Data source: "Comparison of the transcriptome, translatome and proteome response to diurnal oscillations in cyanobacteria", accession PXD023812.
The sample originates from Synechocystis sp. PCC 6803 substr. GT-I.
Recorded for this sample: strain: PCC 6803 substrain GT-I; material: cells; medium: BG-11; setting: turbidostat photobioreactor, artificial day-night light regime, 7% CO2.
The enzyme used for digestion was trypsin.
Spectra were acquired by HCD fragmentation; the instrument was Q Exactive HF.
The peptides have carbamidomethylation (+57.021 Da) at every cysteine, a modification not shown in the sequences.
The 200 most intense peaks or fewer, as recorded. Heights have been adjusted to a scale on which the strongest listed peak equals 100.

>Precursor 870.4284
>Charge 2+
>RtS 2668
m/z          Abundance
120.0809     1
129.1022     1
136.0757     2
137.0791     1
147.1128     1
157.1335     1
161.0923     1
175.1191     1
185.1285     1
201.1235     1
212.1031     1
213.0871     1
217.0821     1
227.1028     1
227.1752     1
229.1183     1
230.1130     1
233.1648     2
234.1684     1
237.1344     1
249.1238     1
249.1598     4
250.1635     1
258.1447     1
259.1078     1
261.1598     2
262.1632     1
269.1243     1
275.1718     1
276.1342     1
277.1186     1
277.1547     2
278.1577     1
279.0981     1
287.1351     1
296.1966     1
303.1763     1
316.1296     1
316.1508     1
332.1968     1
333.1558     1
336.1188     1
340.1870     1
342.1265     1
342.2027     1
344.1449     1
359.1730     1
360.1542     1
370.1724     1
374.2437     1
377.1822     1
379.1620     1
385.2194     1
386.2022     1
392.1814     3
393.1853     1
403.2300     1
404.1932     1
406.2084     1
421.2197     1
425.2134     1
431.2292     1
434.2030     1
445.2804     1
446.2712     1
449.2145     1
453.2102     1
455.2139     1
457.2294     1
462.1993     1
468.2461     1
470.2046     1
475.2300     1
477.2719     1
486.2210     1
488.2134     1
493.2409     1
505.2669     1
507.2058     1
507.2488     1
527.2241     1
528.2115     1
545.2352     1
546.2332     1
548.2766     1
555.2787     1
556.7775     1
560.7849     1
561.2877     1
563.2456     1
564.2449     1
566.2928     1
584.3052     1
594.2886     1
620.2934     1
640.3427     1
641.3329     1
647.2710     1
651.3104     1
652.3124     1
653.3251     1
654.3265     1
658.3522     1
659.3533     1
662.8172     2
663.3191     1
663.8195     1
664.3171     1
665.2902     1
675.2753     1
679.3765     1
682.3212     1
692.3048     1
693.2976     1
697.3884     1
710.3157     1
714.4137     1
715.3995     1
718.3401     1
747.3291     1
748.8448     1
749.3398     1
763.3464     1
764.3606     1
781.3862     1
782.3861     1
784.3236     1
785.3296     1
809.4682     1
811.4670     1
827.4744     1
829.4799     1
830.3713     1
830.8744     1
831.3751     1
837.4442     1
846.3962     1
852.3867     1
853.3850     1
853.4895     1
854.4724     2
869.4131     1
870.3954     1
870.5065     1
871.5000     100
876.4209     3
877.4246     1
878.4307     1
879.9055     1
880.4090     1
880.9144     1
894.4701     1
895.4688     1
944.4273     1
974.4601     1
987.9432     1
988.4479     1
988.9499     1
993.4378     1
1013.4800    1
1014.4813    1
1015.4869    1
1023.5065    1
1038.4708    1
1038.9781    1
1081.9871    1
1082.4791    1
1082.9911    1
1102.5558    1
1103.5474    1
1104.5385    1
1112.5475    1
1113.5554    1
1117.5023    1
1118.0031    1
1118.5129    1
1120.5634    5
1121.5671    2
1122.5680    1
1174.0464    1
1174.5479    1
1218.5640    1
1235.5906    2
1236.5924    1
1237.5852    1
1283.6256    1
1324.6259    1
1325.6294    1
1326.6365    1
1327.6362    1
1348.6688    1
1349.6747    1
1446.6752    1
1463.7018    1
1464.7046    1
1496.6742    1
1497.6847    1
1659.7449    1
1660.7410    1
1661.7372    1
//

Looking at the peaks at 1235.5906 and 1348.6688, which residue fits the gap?
The gap is 113.0782, which matches leucine or isoleucine (L/I), residue mass 113.0841.

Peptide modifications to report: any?
No, nothing to report.

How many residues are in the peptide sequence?
Number of residues: 14.

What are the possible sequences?
YIDIDPEIQSYQQK, probability 99%

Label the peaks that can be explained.
1120.5634 y9, 249.1598 a2, 392.1814 b3, 136.0757 Imm-Y, 1121.5671 y9 iso1, 1235.5906 y10, 277.1547 b2, 1463.7018 y12, 653.3251 y5, 201.1235 int ID-CO, 781.3862 y6, 1236.5924 y10 iso1, 1464.7046 y12 iso1, 566.2928 y4, 560.7849 y9++, 894.4701 y7, 229.1183 int ID, 620.2934 b5, 477.2719 a4, 344.1449 int DID, 250.1635 a2 iso1, 1348.6688 y11, 393.1853 b3 iso1, 764.3606 y6-NH3, 468.2461 int PEIQ, 403.2300 y3, 846.3962 b7, 385.2194 y3-H2O, 782.3861 y6 iso1, 386.2022 y3-NH3, 227.1028 int PE, 561.2877 y9++ iso1, 895.4688 y7 iso1, 1023.5065 y8, 654.3265 y5 iso1, 1349.6747 y11 iso1, 457.2294 int IDID, 275.1718 y2, 213.0871 int DP, 1102.5558 y9-H2O, 340.1870 int PEI, 137.0791 Imm-Y iso1, 147.1128 y1, 1122.5680 y9 iso2, 1237.5852 y10 iso2, 455.2139 int IDPE, 718.3401 int PEIQSY, 379.1620 int QSY, 258.1447 y2-NH3, 278.1577 b2 iso1, 505.2669 b4, 555.2787 int PEIQS, 129.1022 y1-H2O, 1446.6752 y12-NH3, 1218.5640 y10-NH3, 342.2027 int IDI

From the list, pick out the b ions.
b2, b3, b4, b5 and b7.

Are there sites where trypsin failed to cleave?
No.

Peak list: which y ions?
y1, y2, y3, y4, y5, y6, y7, y8, y9, y10, y11 and y12.